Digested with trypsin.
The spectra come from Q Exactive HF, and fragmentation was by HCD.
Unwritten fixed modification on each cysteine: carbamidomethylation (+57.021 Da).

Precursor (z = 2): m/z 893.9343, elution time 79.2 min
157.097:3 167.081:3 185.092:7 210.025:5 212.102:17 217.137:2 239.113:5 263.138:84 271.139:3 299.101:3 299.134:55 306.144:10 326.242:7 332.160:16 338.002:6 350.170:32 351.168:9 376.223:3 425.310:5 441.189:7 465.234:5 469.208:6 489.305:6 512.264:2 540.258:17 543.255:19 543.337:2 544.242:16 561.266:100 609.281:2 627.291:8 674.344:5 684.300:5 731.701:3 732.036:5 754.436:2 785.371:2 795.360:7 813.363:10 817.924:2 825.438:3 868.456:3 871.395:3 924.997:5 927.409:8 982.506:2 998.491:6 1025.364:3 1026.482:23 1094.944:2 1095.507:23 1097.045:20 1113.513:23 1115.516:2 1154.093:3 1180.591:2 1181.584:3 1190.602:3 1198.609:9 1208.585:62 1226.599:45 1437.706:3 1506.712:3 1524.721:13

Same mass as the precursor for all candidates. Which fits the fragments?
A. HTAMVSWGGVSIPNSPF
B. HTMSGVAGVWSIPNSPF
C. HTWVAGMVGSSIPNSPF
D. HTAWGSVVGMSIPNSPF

Which one? A, HTAMVSWGGVSIPNSPF.

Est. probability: 0.99
Matched peaks: 157.097 = int(GV), 167.081 = int(SP-H2O), 185.092 = int(SP), 212.102 = int(PN), 239.113 = b2, 263.138 = y2, 299.134 = int(PNS), 332.160 = y3-H2O, 350.170 = y3, 441.189 = b4, 512.264 = a5, 540.258 = b5, 543.255 = y5-H2O, 544.242 = y5-NH3, 561.266 = y5, 609.281 = b6-H2O, 627.291 = b6, 674.344 = y6, 785.371 = a7, 795.360 = b7-H2O, 813.363 = b7, 927.409 = b9, 998.491 = a10, 1026.482 = b10, 1095.507 = b11-H2O, 1113.513 = b11, 1208.585 = b12-H2O, 1226.599 = b12, 1437.706 = b14, 1506.712 = b15-H2O, 1524.721 = b15